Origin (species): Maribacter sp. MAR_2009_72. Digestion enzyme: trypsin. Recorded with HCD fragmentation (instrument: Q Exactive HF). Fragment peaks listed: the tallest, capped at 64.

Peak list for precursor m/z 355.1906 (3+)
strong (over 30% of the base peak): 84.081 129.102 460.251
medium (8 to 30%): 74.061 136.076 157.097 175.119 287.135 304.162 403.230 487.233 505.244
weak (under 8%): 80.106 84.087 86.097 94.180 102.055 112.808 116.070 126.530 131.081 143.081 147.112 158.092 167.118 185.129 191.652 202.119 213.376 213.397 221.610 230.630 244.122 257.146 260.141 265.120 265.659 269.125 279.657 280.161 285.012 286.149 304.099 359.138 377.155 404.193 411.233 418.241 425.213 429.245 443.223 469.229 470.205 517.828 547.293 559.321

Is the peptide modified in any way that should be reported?
No modifications to list.

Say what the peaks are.
y_1 at 175.119, y_2 at 304.162, y_3 at 403.230, y_3²⁺ at 202.119, y_4 at 460.251, y_4²⁺ at 230.630, y_5 at 559.321, y_5²⁺ at 280.161, b_2 at 260.141, b_4 at 404.193, b_5 at 505.244, y_1-NH3 at 158.092, y_2-H2O at 286.149, y_2-NH3 at 287.135, y_4-NH3 at 443.223, b_5-H2O at 487.233, b_5-H2O²⁺ at 244.122, internal VG-CO at 129.102, internal VG at 157.097, imm. T at 74.061, imm. K-NH3 at 84.081, imm. E at 102.055

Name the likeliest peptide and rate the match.
KMSGTVGVER
Confidence: 99%

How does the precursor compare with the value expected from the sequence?
The theoretical m/z is 355.1903, which gives an error of +0.7 ppm.

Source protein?
Large ribosomal subunit protein bL19 (rplS, A0A1H4T7M7, Maribacter dokdonensis), residues 64 to 73; number of other genes with the same peptide: 1.